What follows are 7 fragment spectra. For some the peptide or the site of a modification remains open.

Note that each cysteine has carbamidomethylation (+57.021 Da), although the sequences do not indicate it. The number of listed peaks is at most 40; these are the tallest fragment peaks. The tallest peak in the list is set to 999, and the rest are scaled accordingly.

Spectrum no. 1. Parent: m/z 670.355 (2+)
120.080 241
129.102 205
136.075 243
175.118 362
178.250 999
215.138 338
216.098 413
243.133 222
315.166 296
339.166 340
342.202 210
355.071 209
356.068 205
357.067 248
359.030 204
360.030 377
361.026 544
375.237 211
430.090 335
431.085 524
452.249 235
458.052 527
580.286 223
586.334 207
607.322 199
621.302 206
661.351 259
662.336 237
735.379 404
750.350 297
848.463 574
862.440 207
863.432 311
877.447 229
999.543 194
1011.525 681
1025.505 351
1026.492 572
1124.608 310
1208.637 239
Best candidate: unassigned

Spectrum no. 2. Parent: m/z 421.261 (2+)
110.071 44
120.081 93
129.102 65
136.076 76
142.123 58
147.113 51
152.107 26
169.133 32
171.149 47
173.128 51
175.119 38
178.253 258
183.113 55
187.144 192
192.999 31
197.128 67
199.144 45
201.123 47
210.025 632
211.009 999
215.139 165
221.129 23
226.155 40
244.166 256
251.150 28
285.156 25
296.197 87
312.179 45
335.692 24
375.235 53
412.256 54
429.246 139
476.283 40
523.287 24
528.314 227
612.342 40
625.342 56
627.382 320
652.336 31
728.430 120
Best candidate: VTVLGQPK [0.45]; other [0.55]
Fragment ions: 244.166 [y2], 429.246 [y4], 129.102 [y1-H2O], 183.113 [b2-H2O], 412.256 [prec-H2O++], 147.113 [y1], 173.128 [a2], 201.123 [b2], 226.155 [y2-H2O]

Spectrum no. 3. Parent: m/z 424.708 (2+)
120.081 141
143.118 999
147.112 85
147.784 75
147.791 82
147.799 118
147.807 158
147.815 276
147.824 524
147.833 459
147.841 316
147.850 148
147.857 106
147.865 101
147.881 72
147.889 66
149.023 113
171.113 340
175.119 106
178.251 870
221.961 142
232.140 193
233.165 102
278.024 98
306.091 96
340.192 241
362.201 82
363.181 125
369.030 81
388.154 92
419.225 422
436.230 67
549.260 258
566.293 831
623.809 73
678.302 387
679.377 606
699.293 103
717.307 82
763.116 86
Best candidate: GLEWMGR [0.99]
Mods: none | Source protein: Immunoglobulin heavy variable 5-10-1 (IGHV5-10-1, A0A0J9YXX1) | Protein's organism: Homo sapiens | Order taken from the database: G1-L2
Fragment ions: 143.118 [a2], 678.302 [y5], 171.113 [b2], 549.260 [y4], 232.140 [y2], 363.181 [y3], 175.119 [y1]

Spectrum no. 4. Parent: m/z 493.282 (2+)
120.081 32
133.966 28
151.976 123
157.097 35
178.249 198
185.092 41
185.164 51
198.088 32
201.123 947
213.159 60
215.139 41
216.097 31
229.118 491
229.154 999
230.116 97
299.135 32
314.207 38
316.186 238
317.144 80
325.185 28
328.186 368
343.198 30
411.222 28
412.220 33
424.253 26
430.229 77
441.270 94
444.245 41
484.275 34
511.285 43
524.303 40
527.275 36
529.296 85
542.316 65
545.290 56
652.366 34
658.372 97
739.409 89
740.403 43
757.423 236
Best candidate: unidentified

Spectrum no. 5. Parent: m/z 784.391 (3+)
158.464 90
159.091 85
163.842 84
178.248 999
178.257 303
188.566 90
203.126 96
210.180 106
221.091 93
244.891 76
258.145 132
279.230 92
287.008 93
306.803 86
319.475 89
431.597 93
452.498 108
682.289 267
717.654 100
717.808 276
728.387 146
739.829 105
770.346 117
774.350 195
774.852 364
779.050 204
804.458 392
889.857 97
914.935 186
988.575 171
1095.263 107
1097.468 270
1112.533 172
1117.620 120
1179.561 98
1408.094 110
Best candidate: KGETFSCMVGHEALPLAFTQK [0.75]; KGD[+14.0157]TFSCMVGHEALPLAFTQK [0.10]; other [0.15]
Fragment ions (first sequence): 804.458 [y7], 774.852 [b14++ isotope], 717.808 [b13++], 1097.468 [b10], 682.289 [b12++], 774.350 [b14++], 914.935 [b17++], 988.575 [y9], 258.145 [y2-NH3], 1117.620 [y10]

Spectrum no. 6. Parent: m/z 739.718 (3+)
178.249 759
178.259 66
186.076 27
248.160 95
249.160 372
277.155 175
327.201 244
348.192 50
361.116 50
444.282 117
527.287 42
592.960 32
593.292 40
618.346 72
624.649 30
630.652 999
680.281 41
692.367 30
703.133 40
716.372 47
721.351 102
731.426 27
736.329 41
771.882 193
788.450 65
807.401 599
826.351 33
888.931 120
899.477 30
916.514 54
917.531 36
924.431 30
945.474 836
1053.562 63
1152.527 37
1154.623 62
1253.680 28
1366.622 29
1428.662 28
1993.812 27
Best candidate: no confident match

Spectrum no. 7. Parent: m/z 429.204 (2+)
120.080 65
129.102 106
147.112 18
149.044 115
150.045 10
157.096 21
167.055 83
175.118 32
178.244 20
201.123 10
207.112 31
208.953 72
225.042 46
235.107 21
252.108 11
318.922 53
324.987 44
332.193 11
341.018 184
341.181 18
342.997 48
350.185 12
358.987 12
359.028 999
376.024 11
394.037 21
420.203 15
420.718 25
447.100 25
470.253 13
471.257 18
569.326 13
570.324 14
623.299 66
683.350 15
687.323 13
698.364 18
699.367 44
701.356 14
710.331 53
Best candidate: FSGSKSGTS [0.45]; other [0.55]
Fragment ions: 623.299 [y7], 120.080 [immonium F], 710.331 [y8], 207.112 [a2], 235.107 [b2], 420.203 [prec-H2O++]

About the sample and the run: Origin (species): Homo sapiens. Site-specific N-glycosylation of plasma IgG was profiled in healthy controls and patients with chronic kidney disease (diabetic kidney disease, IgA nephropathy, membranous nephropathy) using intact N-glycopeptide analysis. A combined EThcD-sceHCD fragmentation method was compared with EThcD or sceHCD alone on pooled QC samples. The protease used was trypsin. The peptide ions were fragmented by HCD; the mass spectrometer was Orbitrap Fusion Lumos.